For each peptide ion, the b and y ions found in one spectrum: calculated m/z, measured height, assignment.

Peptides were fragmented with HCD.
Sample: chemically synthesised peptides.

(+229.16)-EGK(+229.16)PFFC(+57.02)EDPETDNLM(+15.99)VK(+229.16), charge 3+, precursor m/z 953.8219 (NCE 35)
359.213 [11.0] [b1] 376.276 [42.0] [y1] 387.250 [13.0] [b3^2] 416.234 [5.0] [b2] 435.776 [2.0] [b4^2]
475.344 [26.0] [y2] 509.310 [14.0] [b5^2] 582.845 [13.0] [b6^2] 622.380 [8.0] [y3] 662.860 [11.0] [b7^2]
727.381 [13.0] [b8^2] 735.464 [2.0] [y4] 773.492 [24.0] [b3] 784.895 [100.0] [b9^2] 833.421 [3.0] [b10^2]
849.507 [4.0] [y5] 870.545 [1.0] [b4] 897.942 [7.0] [b11^2] 948.466 [3.0] [b12^2] 964.534 [2.0] [y6]
1005.980 [10.0] [b13^2] 1017.613 [5.0] [b5] 1063.001 [6.0] [b14^2] 1065.581 [2.0] [y7] 1119.543 [2.0] [b15^2]
1164.682 [4.0] [b6] 1194.624 [1.0] [y8] 1291.677 [7.0] [y9] 1324.712 [2.0] [b7] 1453.755 [3.0] [b8]
1568.782 [15.0] [b9]

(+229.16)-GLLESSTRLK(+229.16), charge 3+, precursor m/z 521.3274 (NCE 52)
287.192 [65.0] [b1] 323.234 [2.0] [y3^2] 373.758 [1.0] [y4^2] 376.276 [62.0] [y1] 400.276 [100.0] [b2]
417.274 [2.0] [y5^2] 460.790 [4.0] [y6^2] 489.360 [32.0] [y2] 513.360 [48.0] [b3] 525.311 [1.0] [y7^2]
537.311 [1.0] [b8^2] 581.853 [1.0] [y8^2] 642.402 [26.0] [b4] 729.434 [8.0] [b5] 816.466 [4.0] [b6]
917.514 [2.0] [b7] 920.573 [2.0] [y6] 1049.615 [3.0] [y7]

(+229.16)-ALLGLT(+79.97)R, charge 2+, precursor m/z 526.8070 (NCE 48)
175.119 [41.0] [y1] 301.207 [91.0] [b1] 414.291 [100.0] [b2] 527.375 [40.0] [b3] 584.397 [72.0] [b4]
697.481 [6.0] [b5]

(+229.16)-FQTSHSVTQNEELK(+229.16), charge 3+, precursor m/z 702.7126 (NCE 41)
376.276 [57.6] [y1] 377.239 [13.2] [b1] 415.722 [40.3] [b5^2] 459.238 [55.6] [b6^2] 489.360 [41.7] [y2]
505.297 [25.7] [b2] 508.772 [2.1] [b7^2] 559.296 [3.5] [b8^2] 606.345 [37.5] [b3] 618.402 [27.8] [y3]
693.377 [100.0] [b4] 747.445 [16.7] [y4] 830.436 [15.3] [b5] 861.488 [20.1] [y5] 917.468 [9.0] [b6]
989.547 [6.2] [y6] 1016.536 [2.8] [b7] 1090.594 [10.4] [y7] 1245.642 [1.4] [b9]

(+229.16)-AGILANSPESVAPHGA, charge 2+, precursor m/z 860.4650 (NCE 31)
284.135 [46.0] [y3] 301.207 [20.0] [b1] 358.229 [8.0] [b2] 381.188 [100.0] [y4] 452.225 [31.0] [y5]
471.313 [24.0] [b3] 584.397 [25.0] [b4] 638.326 [9.0] [y7] 655.434 [23.0] [b5] 769.477 [31.0] [b6]
787.430 [29.0] [b14^2] 815.941 [33.0] [b15^2] 856.509 [65.0] [b7] 864.421 [7.0] [y9] 951.453 [5.0] [y10]
1082.604 [12.0] [b9] 1169.636 [23.0] [b10] 1268.705 [32.0] [b11] 1339.742 [77.0] [b12]

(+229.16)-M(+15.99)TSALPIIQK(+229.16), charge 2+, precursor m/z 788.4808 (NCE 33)
376.276 [37.0] [y1] 377.206 [19.0] [b1] 478.253 [7.0] [b2] 504.334 [37.0] [y2] 565.285 [7.0] [b3]
617.418 [28.0] [y3] 636.322 [22.0] [b4] 730.502 [4.0] [y4] 749.406 [46.0] [b5] 827.555 [100.0] [y5]
846.459 [1.0] [b6] 940.639 [13.0] [y6] 959.543 [5.0] [b7] 1011.676 [8.0] [y7] 1072.627 [4.0] [b8]
1098.708 [19.0] [y8] 1199.756 [11.0] [y9]

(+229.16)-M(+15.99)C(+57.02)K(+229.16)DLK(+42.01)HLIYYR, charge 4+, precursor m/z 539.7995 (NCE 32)
175.119 [11.0] [y1] 338.182 [5.0] [y2] 431.575 [2.0] [b6^3] 432.740 [31.0] [y6^2] 477.261 [57.0] [b7^3]
501.246 [49.0] [y3] 505.264 [34.0] [b4^2] 514.956 [20.0] [b8^3] 517.793 [9.0] [y7^2] 552.651 [6.0] [b9^3]
561.806 [19.0] [b5^2] 574.335 [11.0] [y8^2] 614.330 [100.0] [y4] 646.859 [65.0] [b6^2] 715.388 [21.0] [b7^2]
727.414 [58.0] [y5] 864.473 [25.0] [y6]

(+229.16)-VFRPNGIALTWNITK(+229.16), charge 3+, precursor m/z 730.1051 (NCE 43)
316.708 [4.0] [b3^2] 329.239 [20.0] [b1] 365.234 [2.0] [b4^2] 376.276 [65.0] [y1] 422.256 [2.0] [b5^2]
450.766 [14.0] [b6^2] 476.307 [16.0] [b2] 477.323 [100.0] [y2] 507.308 [20.0] [b7^2] 542.827 [42.0] [b8^2]
590.407 [42.0] [y3] 599.369 [26.0] [b9^2] 632.408 [8.0] [b3] 649.893 [22.0] [b10^2] 704.450 [36.0] [y4]
742.932 [5.0] [b11^2] 799.954 [15.0] [b12^2] 843.504 [1.0] [b5] 856.496 [2.0] [b13^2] 857.004 [2.0] [y13^2]
890.530 [14.0] [y5] 900.525 [6.0] [b6] 930.538 [2.0] [y14^2] 991.577 [7.0] [y6] 1013.609 [7.0] [b7]
1084.646 [13.0] [b8] 1104.661 [2.0] [y7] 1197.731 [5.0] [b9] 1298.778 [8.0] [b10] 1598.901 [3.0] [b12]

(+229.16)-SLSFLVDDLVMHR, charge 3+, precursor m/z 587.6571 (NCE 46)
175.119 [42.0] [y1] 271.647 [1.0] [y4^2] 312.178 [14.0] [y2] 317.202 [20.0] [b1] 328.189 [4.0] [y5^2]
430.286 [28.0] [b2] 443.218 [30.0] [y3] 517.318 [100.0] [b3] 542.287 [23.0] [y4] 655.371 [25.0] [y5]
664.387 [76.0] [b4] 770.398 [13.0] [y6] 777.471 [22.0] [b5] 885.425 [17.0] [y7] 984.493 [5.0] [y8]
991.566 [1.0] [b7] 1106.593 [3.0] [b8]

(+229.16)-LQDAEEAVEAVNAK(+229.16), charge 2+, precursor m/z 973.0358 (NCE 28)
343.254 [39.0] [b1] 376.276 [51.0] [y1] 447.313 [27.0] [y2] 471.313 [22.0] [b2] 561.356 [45.0] [y3]
586.340 [100.0] [b3] 657.377 [14.0] [b4] 660.424 [28.0] [y4] 731.461 [33.0] [y5] 786.419 [31.0] [b5]
860.504 [35.0] [y6] 915.462 [40.0] [b6] 959.572 [11.0] [y7] 986.499 [35.0] [b7] 1030.609 [38.0] [y8]
1085.568 [38.0] [b8] 1159.652 [15.0] [y9] 1214.610 [30.0] [b9] 1285.647 [20.0] [b10] 1288.695 [12.0] [y10]
1359.732 [55.0] [y11] 1474.759 [12.0] [y12] 1602.817 [9.0] [y13]

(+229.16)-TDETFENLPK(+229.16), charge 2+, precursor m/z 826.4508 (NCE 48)
331.218 [25.0] [b1] 376.276 [22.0] [y1] 446.245 [100.0] [b2] 473.328 [32.0] [y2] 575.287 [51.0] [b3]
586.413 [1.0] [y3] 676.335 [30.0] [b4] 823.404 [11.0] [b5] 952.446 [7.0] [b6] 1066.489 [3.0] [b7]

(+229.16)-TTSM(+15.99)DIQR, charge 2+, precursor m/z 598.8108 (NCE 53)
175.119 [100.0] [y1] 266.148 [2.0] [y4^2] 303.178 [15.0] [y2] 331.218 [33.0] [b1] 416.262 [75.0] [y3]
432.266 [21.0] [b2] 519.298 [24.0] [b3] 531.289 [10.0] [y4] 781.360 [2.0] [b5]

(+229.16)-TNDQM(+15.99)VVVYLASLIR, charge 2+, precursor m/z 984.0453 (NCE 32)
175.119 [31.0] [y1] 288.203 [4.0] [y2] 331.218 [16.0] [b1] 401.287 [5.0] [y3] 445.261 [13.0] [b2]
488.319 [6.0] [y4] 559.356 [8.0] [y5] 560.288 [100.0] [b3] 672.440 [9.0] [y6] 688.346 [15.0] [b4]
835.504 [13.0] [y7] 934.572 [14.0] [y8] 1033.641 [15.0] [y9] 1132.709 [14.0] [y10] 1295.650 [6.0] [b9]
1407.803 [20.0] [y12] 1522.830 [4.0] [y13] 1566.803 [3.0] [b12] 1636.873 [4.0] [y14] 1792.972 [3.0] [b14]

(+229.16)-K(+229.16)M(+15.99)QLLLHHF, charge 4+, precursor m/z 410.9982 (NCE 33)
166.086 [11.0] [y1] 220.606 [1.0] [y3^2] 277.148 [3.0] [y4^2] 294.218 [22.0] [b1^2] 303.145 [57.0] [y2]
333.690 [1.0] [y5^2] 367.735 [50.0] [b2^2] 431.765 [100.0] [b3^2] 440.204 [19.0] [y3] 488.307 [30.0] [b4^2]
544.849 [8.0] [b5^2] 553.288 [17.0] [y4] 601.391 [4.0] [b6^2] 666.372 [11.0] [y5] 669.920 [2.0] [b7^2]